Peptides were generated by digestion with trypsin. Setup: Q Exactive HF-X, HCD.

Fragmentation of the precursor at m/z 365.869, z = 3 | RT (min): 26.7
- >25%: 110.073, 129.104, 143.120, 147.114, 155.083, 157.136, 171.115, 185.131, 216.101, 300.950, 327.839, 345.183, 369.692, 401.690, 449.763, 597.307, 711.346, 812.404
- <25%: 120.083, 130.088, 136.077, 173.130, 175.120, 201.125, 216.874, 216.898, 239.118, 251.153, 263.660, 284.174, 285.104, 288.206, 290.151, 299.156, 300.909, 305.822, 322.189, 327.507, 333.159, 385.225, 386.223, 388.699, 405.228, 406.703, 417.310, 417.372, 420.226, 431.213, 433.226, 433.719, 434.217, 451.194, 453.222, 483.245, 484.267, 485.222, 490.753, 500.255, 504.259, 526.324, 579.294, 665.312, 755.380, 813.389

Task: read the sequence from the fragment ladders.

Precursor m/z 365.869 at 3+ works out to 1094.585 Da neutral mass.

Reading from the C-terminal end, the y series starts at water plus a proton (19.018):
y1 147.114: +128.096 = K
y2 284.174: +137.060 = H
y3 385.225: +101.051 = T
y4 500.255: +115.030 = D
y5 597.307: +97.052 = P
y6 711.346: +114.039 = N
y7 812.404: +101.058 = T
From the last y ion to the whole peptide (MH+): 283.19 = residues not identified by this step

That gives [283.19 Da]TNPDTHK; these steps do not settle the rest.

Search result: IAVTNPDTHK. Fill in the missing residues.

- IAV: calculated 283.190, observed 283.19
Calculated mass 1094.572 Da; observed 1094.585 Da.

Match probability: 0.99
Fragment matches:
- immonium H, 110.073
- y1-H2O, 129.104
- y1-NH3, 130.088
- y1, 147.114
- a2, 157.136
- b2, 185.131
- y2, 284.174
- y5-H2O^2+, 290.151
- y5^2+, 299.156
- y3, 385.225
- y7^2+, 406.703
- y9-NH3^2+, 483.245
- y4, 500.255
- y5-H2O, 579.294
- y5, 597.307
- y6, 711.346
- y7, 812.404